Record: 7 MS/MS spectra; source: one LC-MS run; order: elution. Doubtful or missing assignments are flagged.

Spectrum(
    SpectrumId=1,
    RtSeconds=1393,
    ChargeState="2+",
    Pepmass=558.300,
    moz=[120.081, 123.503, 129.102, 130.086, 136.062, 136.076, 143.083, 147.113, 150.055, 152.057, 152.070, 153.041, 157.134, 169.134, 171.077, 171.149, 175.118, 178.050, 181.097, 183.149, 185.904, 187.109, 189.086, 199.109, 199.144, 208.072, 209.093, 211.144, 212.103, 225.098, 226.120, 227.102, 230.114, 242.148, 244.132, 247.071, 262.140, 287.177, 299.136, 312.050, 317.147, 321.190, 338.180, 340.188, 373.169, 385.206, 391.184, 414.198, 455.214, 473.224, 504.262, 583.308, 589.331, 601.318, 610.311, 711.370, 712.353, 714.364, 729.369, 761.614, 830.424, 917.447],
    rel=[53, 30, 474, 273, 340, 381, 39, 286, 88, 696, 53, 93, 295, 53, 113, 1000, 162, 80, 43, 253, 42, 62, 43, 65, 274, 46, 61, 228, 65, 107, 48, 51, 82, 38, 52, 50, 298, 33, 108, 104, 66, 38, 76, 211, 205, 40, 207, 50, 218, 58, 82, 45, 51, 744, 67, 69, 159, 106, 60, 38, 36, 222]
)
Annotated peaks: 147.113 -> y1 +K, 262.140 -> y2 +D, 391.184 -> y3 +E, 504.262 -> y4 +I, 601.318 -> y5 +P, 729.369 -> y6 +Q, 830.424 -> y7 +T, 917.447 -> y8 +S, 199.144 -> b2 +VV, 129.102 -> y1-H2O, 130.086 -> y1-NH3, 244.132 -> y2-H2O, 373.169 -> y3-H2O, 583.308 -> y5-H2O, 711.370 -> y6-H2O, 712.353 -> y6-NH3, 171.149 -> a2, 171.077 -> ST-H2O internal, 183.149 -> PI-CO internal, 187.109 -> VS internal, 189.086 -> ST internal, 211.144 -> PI internal, 212.103 -> TQ-H2O internal, 226.120 -> QP internal, 230.114 -> TQ internal, 299.136 -> STQ-H2O internal, 317.147 -> STQ internal, 340.188 -> PIE internal, 414.198 -> STQP internal, 455.214 -> PIED internal
Best candidate: VVSTQPIEDK
Estimated probability: 99%
Runners-up: none found

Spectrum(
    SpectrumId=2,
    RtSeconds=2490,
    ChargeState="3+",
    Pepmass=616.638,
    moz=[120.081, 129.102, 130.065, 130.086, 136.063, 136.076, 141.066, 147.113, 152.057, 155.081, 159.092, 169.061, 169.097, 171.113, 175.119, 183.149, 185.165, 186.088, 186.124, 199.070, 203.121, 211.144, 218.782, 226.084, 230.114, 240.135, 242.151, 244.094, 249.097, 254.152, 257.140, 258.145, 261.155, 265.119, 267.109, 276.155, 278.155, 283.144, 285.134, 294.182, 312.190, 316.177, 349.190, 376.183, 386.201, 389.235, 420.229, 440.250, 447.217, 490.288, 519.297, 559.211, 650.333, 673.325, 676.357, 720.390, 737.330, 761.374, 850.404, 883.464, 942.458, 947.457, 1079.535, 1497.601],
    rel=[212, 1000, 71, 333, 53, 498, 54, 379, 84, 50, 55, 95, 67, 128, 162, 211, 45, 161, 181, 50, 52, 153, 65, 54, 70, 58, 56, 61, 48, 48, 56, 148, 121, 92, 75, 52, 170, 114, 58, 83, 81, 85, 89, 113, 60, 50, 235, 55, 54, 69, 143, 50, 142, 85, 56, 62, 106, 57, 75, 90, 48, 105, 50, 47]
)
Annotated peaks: 147.113 -> y1 +K, 278.155 -> y2 +M, 349.190 -> y3 +A, 420.229 -> y4 +A, 519.297 -> y5 +V, 650.333 -> y6 +M, 447.217 -> y8(2+) +DQ, 186.124 -> b2 +GK, 129.102 -> y1-H2O, 130.086 -> y1-NH3, 761.374 -> y7-NH3, 169.097 -> b2-NH3, 242.151 -> VAA internal, 294.182 -> PLT-H2O internal, 312.190 -> PLT internal, 440.250 -> PLTQ internal
Best candidate: GKPLTQSENDQMVAAMK
Estimated probability: 99%
Runners-up: none found

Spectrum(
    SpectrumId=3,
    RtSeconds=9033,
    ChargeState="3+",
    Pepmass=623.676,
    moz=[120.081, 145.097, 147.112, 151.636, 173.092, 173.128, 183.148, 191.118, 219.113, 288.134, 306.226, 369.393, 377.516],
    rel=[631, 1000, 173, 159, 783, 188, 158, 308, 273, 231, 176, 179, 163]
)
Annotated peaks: 147.112 -> y1 +K, 173.092 -> b2 +TA, 145.097 -> a2, 191.118 -> AF-CO internal, 219.113 -> AF internal, 120.081 -> imm F
Best candidate: TAAFSLPLLHNLDESLK
Estimated probability: 60%
Runners-up: none found

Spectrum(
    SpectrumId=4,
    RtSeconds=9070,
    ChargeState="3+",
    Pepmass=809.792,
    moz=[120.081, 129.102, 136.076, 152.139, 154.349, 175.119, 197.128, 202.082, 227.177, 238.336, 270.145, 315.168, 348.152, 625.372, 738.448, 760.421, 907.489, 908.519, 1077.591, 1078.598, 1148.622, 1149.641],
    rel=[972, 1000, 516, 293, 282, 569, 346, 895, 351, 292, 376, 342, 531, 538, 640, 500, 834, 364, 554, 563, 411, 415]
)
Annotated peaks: 175.119 -> y1 +R, 760.421 -> y6, 907.489 -> y7 +F, 1077.591 -> y9 +GL, 1148.622 -> y10 +A, 625.372 -> b6, 738.448 -> b7 +L, 227.177 -> IL internal, 120.081 -> imm F, 1078.598 -> y9 M+1
Best candidate: NAKPTILIGVSGQAGLFTEEIIR
Estimated probability: 90%
Runners-up: none found

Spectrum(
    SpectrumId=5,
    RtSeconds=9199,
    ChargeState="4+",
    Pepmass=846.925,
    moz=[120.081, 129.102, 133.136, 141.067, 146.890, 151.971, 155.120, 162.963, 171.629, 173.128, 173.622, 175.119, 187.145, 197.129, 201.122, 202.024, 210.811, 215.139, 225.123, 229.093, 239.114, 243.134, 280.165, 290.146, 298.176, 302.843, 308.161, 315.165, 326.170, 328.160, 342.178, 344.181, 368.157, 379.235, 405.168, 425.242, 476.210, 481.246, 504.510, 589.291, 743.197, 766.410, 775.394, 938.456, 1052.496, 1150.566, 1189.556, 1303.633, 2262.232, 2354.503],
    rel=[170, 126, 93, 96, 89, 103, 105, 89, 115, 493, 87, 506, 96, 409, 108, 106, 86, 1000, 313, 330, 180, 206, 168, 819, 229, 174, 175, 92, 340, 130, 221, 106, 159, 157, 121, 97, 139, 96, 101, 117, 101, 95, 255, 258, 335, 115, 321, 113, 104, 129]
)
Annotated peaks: 175.119 -> y1 +R, 290.146 -> y2 +D, 405.168 -> y3 +D, 476.210 -> y4 +A, 589.291 -> y5 +L, 775.394 -> y7 +SV, 938.456 -> y8 +Y, 1052.496 -> y9 +N, 1189.556 -> y10 +H, 243.134 -> b2 +EL, 344.181 -> b3 +T, 225.123 -> b2-H2O, 326.170 -> b3-H2O, 425.242 -> b4-H2O, 766.410 -> b7-H2O, 215.139 -> a2, 173.128 -> TV-CO internal, 201.122 -> TV internal, 229.093 -> NN internal, 239.114 -> TH internal, 315.165 -> TVN internal, 328.160 -> VNN internal, 342.178 -> NNL internal, 368.157 -> THE internal, 120.081 -> imm F
Best candidate: ELTVNNLITHEFAGGTIGNTLHNYSVLADDR
Estimated probability: 90%
Runners-up: none found

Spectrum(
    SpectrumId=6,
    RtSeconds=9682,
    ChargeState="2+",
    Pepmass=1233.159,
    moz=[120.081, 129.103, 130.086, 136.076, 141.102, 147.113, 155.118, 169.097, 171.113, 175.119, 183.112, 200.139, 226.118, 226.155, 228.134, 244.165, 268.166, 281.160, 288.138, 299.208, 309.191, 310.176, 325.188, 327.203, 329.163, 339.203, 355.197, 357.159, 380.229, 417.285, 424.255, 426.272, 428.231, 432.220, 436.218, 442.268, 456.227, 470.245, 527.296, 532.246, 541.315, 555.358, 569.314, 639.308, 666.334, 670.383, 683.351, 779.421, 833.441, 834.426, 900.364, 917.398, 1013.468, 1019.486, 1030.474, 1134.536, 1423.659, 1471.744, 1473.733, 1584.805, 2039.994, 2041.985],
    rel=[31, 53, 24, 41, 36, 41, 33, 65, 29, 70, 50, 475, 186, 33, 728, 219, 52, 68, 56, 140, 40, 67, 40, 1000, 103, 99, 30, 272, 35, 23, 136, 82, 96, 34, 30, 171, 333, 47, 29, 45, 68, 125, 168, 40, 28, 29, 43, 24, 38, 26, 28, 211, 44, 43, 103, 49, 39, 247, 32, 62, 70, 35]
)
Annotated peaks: 147.113 -> y1 +K, 244.165 -> y2 +P, 442.268 -> y4 +PT, 555.358 -> y5 +I, 670.383 -> y6 +D, 833.441 -> y7 +Y, 1471.744 -> y13, 1584.805 -> y14 +L, 228.134 -> b2 +NL, 327.203 -> b3 +V, 426.272 -> b4 +V, 129.103 -> y1-H2O, 130.086 -> y1-NH3, 226.155 -> y2-H2O, 424.255 -> y4-H2O, 309.191 -> b3-H2O, 310.176 -> b3-NH3, 200.139 -> a2, 299.208 -> a3, 141.102 -> PA-CO internal, 169.097 -> PA internal, 226.118 -> PAG internal, 268.166 -> VPA internal, 288.138 -> GMV internal, 325.188 -> VPAG internal, 339.203 -> PLQ internal, 357.159 -> PAGM internal, 456.227 -> PAGMV internal, 569.314 -> PAGMVL internal, 639.308 -> PLQNGE internal, 136.076 -> imm Y
Best candidate: NLVVPAGMVLPLQNGEYDIPTPK
Estimated probability: 99%
Runners-up: none found

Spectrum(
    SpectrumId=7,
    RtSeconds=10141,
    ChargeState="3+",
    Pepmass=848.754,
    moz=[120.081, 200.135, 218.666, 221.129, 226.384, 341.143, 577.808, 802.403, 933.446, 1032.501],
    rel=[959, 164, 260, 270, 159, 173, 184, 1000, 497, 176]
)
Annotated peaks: 802.403 -> y7, 933.446 -> y8 +M, 1032.501 -> y9 +V, 341.143 -> PNE internal, 120.081 -> imm F
Best candidate: YGLNVELVTFNDFVMPNESLSR
Estimated probability: 60%
Runners-up: none found

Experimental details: Organisms in this study: Candida albicans and Proteus mirabilis HI4320. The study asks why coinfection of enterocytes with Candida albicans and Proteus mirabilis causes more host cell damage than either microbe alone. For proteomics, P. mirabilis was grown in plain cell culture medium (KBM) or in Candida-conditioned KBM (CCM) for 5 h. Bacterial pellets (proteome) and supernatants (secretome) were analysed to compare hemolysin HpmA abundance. Recorded for this sample: strain: HI4320; medium: KBM cell culture medium; treatment: none (unconditioned medium); time: 5 h. The peptides come from proteins digested with trypsin. Spectra were acquired on Q Exactive HF.